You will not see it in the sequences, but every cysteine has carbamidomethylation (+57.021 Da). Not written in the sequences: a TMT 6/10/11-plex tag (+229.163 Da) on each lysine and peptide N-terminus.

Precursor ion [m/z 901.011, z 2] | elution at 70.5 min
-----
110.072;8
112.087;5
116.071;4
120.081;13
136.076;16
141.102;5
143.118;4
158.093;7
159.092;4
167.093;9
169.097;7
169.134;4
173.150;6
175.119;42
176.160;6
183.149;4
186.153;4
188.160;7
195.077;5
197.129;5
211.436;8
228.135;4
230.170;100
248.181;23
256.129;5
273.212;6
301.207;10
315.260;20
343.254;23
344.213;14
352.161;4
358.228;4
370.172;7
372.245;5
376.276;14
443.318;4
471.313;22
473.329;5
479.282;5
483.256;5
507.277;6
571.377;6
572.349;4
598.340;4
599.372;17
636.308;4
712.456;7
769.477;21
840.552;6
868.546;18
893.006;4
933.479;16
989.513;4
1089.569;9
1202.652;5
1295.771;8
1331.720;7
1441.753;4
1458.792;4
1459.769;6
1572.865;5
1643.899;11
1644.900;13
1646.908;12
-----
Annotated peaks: 112.087 immonium R-NH3 | 120.081 immonium F | 158.093 y1-NH3 | 175.119 y1 | 230.170 intact tag | 256.129 int PAS | 315.260 a1 | 343.254 b1 | 370.172 int PASN | 443.318 a2 | 471.313 b2 | 483.256 int PASNI | 571.377 a3 | 599.372 b3 | 712.456 b4 | 769.477 b5 | 840.552 a6 | 868.546 b6 | 933.479 y8 | 1089.569 y10 | 1202.652 y11 | 1441.753 y13-NH3
Possible sequences:
* IQQLGVPASNIFER (prob. 0.99)
Modifications: only the fixed ones | Molecular formula: C78[13C]4H134N21[15N]O23 | Theoretical neutral mass: 1800.0097 Da | Explained intensity: 55% | Bonds covered: 7 of 13 | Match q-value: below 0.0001 | Protein match: DUF3747 domain-containing protein (Synpcc7942_0630, Q31QK7) | Location: 330-343 | Species: Synechococcus elongatus | Precursor neutral mass: 1800.007 Da | Residues whose order the peaks leave open: P7-E13

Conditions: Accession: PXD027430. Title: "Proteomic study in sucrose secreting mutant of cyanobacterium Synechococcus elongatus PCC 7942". Sample: Synechococcus elongatus PCC 7942 = FACHB-805. Recorded for this sample: strain: PCC 7942. Peptides were generated by digestion with trypsin. Acquired on Q Exactive HF.